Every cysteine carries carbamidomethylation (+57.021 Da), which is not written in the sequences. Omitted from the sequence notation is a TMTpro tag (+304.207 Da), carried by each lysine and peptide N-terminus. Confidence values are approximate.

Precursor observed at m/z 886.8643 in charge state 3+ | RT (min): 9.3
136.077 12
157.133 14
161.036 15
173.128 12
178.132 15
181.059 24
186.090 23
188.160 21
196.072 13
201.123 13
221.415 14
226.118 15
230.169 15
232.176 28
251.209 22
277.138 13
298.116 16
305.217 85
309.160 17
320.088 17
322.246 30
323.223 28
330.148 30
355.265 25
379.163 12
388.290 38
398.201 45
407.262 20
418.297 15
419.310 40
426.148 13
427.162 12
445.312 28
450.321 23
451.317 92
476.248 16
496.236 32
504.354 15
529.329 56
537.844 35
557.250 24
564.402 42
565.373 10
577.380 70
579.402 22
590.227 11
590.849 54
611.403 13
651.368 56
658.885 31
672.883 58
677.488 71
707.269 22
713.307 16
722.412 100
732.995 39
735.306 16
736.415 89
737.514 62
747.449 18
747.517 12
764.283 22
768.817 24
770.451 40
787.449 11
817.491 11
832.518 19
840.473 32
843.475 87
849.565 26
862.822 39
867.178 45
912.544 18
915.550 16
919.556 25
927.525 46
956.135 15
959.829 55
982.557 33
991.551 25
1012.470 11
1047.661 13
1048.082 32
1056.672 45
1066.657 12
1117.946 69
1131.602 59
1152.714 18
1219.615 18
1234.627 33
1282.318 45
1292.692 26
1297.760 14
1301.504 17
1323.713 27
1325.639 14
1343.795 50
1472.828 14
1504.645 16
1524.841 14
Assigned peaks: 451.32 y1 +K; 564.40 y2 +L; 677.49 y3 +L; 849.57 y5 +TA; 537.84 y7^2+ +PQ; 737.51 b1 +K; 1066.66 b4 +PMT; 590.85 b5^2+ +N; 736.42 b7^2+ +YQ; 991.55 b12^2+; 1048.08 b13^2+ +L; 1056.67 y7-H2O; 529.33 y7-NH3^2+; 982.56 b12-H2O^2+; 330.15 internal-PMT; 398.20 internal-PQTA; 735.31 internal-PMTNYQ; 136.08 imm(Y)
Call: KPMTNYQIPQTALLK 0.99
Calculated monoisotopic mass: 2657.5760 Da
Error: -1.9 ppm
Share of listed intensity explained: 26%
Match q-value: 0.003
Protein's organism: Homo sapiens
Stretches of unproven order: P2-T4, Y6-Q7, P9-Q10, T11-A12

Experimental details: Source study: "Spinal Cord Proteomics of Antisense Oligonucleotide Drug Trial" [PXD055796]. This sample is of Homo sapiens origin. Sample details: run type: fraction series; material: spinal cord tissue; extract: high-pH reversed-phase peptide fraction; fraction: 43. The digest was prepared with trypsin. Instrument: Orbitrap Astral, HCD.